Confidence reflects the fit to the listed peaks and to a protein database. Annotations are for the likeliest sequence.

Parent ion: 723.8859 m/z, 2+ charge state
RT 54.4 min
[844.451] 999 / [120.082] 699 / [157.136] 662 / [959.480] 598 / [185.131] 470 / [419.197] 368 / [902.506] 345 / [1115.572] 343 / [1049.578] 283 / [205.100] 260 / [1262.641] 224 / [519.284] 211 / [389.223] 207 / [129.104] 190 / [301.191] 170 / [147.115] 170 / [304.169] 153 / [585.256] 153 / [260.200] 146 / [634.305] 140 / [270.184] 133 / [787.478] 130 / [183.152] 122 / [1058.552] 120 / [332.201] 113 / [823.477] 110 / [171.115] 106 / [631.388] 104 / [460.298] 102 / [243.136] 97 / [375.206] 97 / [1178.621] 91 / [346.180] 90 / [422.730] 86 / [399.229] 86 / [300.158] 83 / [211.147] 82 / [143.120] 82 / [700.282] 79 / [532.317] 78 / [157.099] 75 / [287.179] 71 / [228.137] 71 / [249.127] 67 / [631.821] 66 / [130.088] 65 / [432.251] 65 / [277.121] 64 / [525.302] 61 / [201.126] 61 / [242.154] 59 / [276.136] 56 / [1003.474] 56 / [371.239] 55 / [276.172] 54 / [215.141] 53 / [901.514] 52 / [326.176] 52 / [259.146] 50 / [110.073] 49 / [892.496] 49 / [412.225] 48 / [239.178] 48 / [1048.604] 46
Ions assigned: imm. F = 120.082 | y_1-H2O = 129.104 | y_1-NH3 = 130.088 | y_1 = 147.115 | int(GV) = 157.099 | a_2 = 157.136 | int(PI-CO) = 183.152 | b_2 = 185.131 | int(FG) = 205.100 | int(PI) = 211.147 | y_2 = 260.200 | int(FGV) = 304.169 | int(DPI) = 326.176 | b_3 = 332.201 | b_4 = 389.223 | int(FGVD) = 419.197 | y_8++ = 422.730 | y_4 = 432.251 | y_5 = 519.284 | int(PIDSGD) = 585.256 | y_12++ = 631.821 | y_8 = 844.451 | y_9 = 959.480 | y_10 = 1058.552 | y_11 = 1115.572 | y_12 = 1262.641
Peptide: AIFGVDPIDSGDIK (confidence 0.99)
Mods: none
Calculated mass: 1445.7402 Da
Mass error: +11.8 ppm
Cleavages seen: 9 of 13
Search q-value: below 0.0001
Measured neutral mass: 1445.757 Da

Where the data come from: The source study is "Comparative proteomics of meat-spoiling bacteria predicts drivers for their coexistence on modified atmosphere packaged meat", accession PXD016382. Recorded for this sample: material: bacterial cells; medium: meat simulation medium; time: exponential growth phase. The proteins underwent trypsin digestion. Fragment spectra were generated by HCD and measured on Q Exactive HF-X.